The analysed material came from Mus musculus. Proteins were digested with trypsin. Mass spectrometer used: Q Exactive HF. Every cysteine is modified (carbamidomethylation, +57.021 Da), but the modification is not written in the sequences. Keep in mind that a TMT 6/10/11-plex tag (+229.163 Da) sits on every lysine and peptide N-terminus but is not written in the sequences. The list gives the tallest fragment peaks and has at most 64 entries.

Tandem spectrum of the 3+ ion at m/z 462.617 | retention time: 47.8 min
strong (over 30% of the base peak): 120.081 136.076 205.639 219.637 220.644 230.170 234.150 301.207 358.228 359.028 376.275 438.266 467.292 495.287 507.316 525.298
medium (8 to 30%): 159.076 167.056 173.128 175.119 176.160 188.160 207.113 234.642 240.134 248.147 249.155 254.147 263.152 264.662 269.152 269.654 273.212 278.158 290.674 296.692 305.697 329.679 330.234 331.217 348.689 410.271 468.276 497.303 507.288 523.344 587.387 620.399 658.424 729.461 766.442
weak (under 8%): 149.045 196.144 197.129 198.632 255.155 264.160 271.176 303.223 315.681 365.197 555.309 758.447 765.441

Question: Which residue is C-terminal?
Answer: Lysine [K].

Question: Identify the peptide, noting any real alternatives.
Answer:
1) AHSIQIMK (99%)

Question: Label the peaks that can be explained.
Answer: y1 at 376.275, y2 at 507.316, y3 at 620.399, b1 at 301.207, b2 at 438.266, b2²⁺ at 219.637, b3 at 525.298, b3²⁺ at 263.152, b5 at 766.442, b3-H2O at 507.288, b3-H2O²⁺ at 254.147, a1 at 273.212, a2 at 410.271, a3 at 497.303, whole tag at 230.170

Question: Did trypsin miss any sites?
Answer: Count: 0.

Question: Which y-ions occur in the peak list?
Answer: y1, y2 and y3.

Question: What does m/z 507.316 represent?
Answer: The signal at m/z 507.316 is annotated y2: the last 2 residues (MK), charge 1+.